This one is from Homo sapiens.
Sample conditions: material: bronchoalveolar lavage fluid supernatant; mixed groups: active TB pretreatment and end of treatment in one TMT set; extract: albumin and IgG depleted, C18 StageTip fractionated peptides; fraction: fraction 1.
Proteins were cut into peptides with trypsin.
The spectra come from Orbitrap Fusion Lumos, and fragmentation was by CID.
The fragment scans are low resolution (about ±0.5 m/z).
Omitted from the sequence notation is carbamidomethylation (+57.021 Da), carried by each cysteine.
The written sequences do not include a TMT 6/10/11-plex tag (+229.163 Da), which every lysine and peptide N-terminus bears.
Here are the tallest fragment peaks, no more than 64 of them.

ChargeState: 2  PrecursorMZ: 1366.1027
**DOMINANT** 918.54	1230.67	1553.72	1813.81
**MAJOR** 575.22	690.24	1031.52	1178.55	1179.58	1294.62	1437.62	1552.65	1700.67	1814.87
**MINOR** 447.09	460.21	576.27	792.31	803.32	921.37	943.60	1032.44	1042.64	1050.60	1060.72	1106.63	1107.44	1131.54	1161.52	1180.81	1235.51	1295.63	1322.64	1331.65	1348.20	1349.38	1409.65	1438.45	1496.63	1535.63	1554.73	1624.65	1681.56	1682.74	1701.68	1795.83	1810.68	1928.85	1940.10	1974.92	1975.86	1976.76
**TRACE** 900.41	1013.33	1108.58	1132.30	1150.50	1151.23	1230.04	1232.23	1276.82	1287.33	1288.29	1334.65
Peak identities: 792.31 = y5, 921.37 = y6, 1050.60 = y7, 1179.58 = y8, 1294.62 = y9, 1409.65 = y10, 1496.63 = y11, 1553.72 = y12, 1700.67 = y13, 1813.81 = y14, 1928.85 = y15, 460.21 = b2, 575.22 = b3, 690.24 = b4, 803.32 = b5, 918.54 = b6, 1031.52 = b7, 1178.55 = b8, 1235.51 = b9, 1322.64 = b10, 1437.62 = b11, 1552.65 = b12, 1681.56 = b13, 1810.68 = b14, 1795.83 = y14-H2O, 900.41 = b6-H2O, 1013.33 = b7-H2O, 1150.50 = a8, 1295.63 = y9 iso1, 1438.45 = b11 iso1, 1554.73 = y12 iso1, 1701.68 = y13 iso1, 1814.87 = y14 iso1
Proposed peptide: DDDDIDLFGSDDEEESEEAK 99%
Mods: only the fixed ones
Calculated monoisotopic mass: 2730.1921 Da
Backbone bonds with an ion: 14 of 19
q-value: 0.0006
Protein's organism: Homo sapiens
Precursor neutral mass: 2730.191 Da